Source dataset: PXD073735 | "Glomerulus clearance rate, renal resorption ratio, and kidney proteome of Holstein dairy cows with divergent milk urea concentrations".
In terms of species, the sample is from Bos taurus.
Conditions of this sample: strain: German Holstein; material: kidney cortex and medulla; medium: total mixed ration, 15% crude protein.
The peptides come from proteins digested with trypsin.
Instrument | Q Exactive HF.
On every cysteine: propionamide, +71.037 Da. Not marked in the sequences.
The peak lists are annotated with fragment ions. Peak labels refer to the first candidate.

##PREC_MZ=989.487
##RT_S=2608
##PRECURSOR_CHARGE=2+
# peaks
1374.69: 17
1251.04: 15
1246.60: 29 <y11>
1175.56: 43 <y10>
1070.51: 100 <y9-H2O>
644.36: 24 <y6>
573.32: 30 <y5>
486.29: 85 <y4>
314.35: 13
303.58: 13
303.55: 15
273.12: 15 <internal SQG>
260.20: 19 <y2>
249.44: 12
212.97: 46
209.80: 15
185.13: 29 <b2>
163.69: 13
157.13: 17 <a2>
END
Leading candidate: ALSQGFQASW[Oxidation]NQASPEIK
Conf.: 35%
Measured neutral mass: 1976.959 Da